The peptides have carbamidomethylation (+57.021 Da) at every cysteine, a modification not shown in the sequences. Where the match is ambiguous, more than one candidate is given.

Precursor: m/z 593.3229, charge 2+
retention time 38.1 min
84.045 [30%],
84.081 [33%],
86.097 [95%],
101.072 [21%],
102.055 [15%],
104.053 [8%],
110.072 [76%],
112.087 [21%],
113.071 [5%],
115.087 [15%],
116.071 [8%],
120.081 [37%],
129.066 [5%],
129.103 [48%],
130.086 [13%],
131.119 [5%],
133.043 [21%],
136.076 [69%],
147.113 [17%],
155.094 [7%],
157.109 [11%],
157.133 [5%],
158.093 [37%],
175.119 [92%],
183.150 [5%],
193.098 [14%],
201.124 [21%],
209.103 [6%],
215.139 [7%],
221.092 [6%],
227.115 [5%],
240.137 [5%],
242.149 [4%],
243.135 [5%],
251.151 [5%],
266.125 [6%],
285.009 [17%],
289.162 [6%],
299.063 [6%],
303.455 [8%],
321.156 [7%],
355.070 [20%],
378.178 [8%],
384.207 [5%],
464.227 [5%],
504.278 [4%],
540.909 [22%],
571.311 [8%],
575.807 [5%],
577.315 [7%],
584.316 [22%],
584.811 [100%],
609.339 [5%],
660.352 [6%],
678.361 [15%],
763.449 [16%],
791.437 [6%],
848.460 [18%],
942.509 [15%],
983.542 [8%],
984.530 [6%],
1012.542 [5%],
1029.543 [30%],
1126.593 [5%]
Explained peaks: 175.119 y1 +R, 609.339 y5, 942.509 y8 +GYI, 1029.543 y9 +S, 464.227 b4, 577.315 b5 +I, 289.162 b5^2, 678.361 b6 +T, 791.437 b7 +I, 848.460 b8 +G, 157.109 y1-H2O, 158.093 y1-NH3, 321.156 y2-NH3, 378.178 y3-NH3, 227.115 b2-NH3, 660.352 b6-H2O, 763.449 a7, 584.316 parent-H2O^2, 584.811 parent-NH3^2, 193.098 int(GY-CO), 215.139 int(IT), 221.092 int(GY), 86.097 Imm-L/I, 112.087 Imm-R-NH3, 136.076 Imm-Y
Ranked matches:
* RSGYITIGYR (firm)
Chemical formula: C53H84N16O15
Calculated mass: 1184.6302 Da
Precursor error: +0.9 ppm
Cleavages seen: 8 of 9
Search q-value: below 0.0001
Species: Felis catus
Neutral mass: 1184.631 Da
Stretches of unproven order: G3-Y4

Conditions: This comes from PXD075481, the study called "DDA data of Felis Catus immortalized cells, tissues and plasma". Organism of origin: Felis catus. Tissue homogenized in 8 M urea, reduced (TCEP), alkylated (iodoacetamide), trypsin digested, C18 cleaned; nanoLC DDA on Q Exactive HF, mostly 4 h gradients, three replicate runs per tissue. Experimental condition: material: brain tissue; health: healthy. The protease used was trypsin. How were the spectra acquired? On Q Exactive HF, using HCD.